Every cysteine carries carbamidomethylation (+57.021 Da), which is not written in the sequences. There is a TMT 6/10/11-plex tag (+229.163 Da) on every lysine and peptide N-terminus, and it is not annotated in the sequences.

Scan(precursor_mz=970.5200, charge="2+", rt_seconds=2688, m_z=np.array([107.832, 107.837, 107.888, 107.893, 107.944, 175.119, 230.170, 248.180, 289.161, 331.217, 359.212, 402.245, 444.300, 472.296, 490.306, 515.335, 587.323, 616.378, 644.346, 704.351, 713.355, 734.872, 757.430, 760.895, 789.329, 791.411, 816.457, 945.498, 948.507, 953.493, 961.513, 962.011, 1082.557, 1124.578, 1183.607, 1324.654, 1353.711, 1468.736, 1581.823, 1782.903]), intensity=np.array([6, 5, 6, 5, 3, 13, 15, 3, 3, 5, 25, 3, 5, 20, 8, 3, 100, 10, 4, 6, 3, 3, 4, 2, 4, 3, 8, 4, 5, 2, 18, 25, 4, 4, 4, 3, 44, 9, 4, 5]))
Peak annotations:
175.119 → y1
289.161 → y2
402.245 → y3
515.335 → y4
616.378 → y5
816.457 → y7
945.498 → y8
1082.557 → y9
1183.607 → y10
1353.711 → y12
1468.736 → y13
734.872 → y13²⁺
1581.823 → y14
791.411 → y14²⁺
359.212 → b1
472.296 → b2
587.323 → b3
644.346 → b4
757.430 → b5
1124.578 → b8
1324.654 → b10
713.355 → b11²⁺
704.351 → b11-H2O²⁺
760.895 → b12-H2O²⁺
331.217 → a1
444.300 → a2
961.513 → parent-H2O²⁺
962.011 → parent-NH3²⁺
230.170 → whole tag
Putative peptide: ELN(+0.98)GLTHEAETLLNR, very strong
Elemental formula: C80[13C]4H139N22[15N]O29
Calculated mass: 1939.0214 Da
Explained intensity: 87%
Bonds covered: 13 of 14
Source protein: Chemotaxis protein CheA (E8L03_05850, A0ABX6ND03)
Neutral mass: 1939.025 Da

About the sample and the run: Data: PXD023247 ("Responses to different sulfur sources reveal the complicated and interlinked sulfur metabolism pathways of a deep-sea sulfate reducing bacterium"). The sample is from Oceanidesulfovibrio marinus. Recorded for this sample: run type: fraction series; strain: CS1; material: cells. Enzymatic digestion was performed using trypsin. Run on Q Exactive Plus, fragmented with HCD.